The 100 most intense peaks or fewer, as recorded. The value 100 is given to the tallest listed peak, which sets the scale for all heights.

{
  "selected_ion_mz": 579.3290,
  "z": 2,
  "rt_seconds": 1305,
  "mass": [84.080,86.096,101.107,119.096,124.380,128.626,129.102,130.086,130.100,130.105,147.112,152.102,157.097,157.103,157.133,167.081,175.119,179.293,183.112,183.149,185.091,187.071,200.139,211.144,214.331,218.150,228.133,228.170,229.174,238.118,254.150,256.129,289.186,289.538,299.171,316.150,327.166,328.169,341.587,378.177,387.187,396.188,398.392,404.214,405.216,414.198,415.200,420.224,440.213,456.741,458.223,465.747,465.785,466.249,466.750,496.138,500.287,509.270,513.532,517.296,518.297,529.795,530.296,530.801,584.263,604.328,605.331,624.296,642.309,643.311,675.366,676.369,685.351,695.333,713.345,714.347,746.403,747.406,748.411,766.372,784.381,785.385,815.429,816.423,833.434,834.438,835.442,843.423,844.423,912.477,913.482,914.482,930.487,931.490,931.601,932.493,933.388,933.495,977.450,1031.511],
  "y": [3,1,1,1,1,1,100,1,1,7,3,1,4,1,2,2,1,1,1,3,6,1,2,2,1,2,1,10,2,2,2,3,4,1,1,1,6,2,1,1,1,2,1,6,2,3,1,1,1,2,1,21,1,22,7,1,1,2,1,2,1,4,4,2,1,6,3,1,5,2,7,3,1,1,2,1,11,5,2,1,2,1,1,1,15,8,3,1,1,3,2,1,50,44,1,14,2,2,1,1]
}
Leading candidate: VKPSAASIDAAK
Probability correct: 99%
Chemical formula: C50H88N14O17
Theoretical neutral mass: 1156.6452 Da
Precursor error: -1.5 ppm
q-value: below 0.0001
Protein's organism: Streptomyces avidinii
Neutral mass: 1156.643 Da
Annotation: 147.112: y1, 218.150: y2, 289.186: y3, 404.214: y4, 517.296: y5, 604.328: y6, 675.366: y7, 746.403: y8, 833.434: y9, 930.487: y10, 465.747: y10^2, 529.795: y11^2, 228.170: b2, 129.102: y1-H2O, 130.086: y1-NH3, 200.139: y2-H2O, 387.187: y4-NH3, 815.429: y9-H2O, 912.477: y10-H2O, 456.741: y10-H2O^2, 211.144: b2-NH3, 157.097: PS-CO internal, 167.081: PS-H2O internal, 185.091: PS internal, 187.071: DA internal, 238.118: PSA-H2O internal, 256.129: PSA internal, 316.150: SID internal, 327.166: PSAA internal, 414.198: PSAAS internal, 84.080: K-NH3 immonium, 86.096: L/I immonium, 101.107: K immonium, 130.105: y1-H2O M+1, 229.174: b2 M+1, 328.169: PSAA internal M+1, 405.216: y4 M+1, 415.200: PSAAS internal M+1, 466.249: y10^2 M+1, 466.750: y10^2 M+2, 518.297: y5 M+1, 530.296: y11^2 M+1, 530.801: y11^2 M+2, 605.331: y6 M+1, 676.369: y7 M+1, 747.406: y8 M+1, 748.411: y8 M+2, 834.438: y9 M+1, 835.442: y9 M+2, 913.482: y10-H2O M+1, 914.482: y10-H2O M+2, 931.490: y10 M+1, 932.493: y10 M+2, 933.495: y10 M+3

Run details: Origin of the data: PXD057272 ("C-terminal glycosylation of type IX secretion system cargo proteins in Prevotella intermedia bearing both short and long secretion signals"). Sample origin: Prevotella intermedia ATCC 25611 = DSM 20706. Experimental condition: strain: ATCC 25611; medium: brain-heart infusion and tryptic soy broth with hemin, vitamin K and cysteine; time: 24 h growth. The protein sample was treated with trypsin for digestion. Data acquired on Orbitrap Fusion Lumos.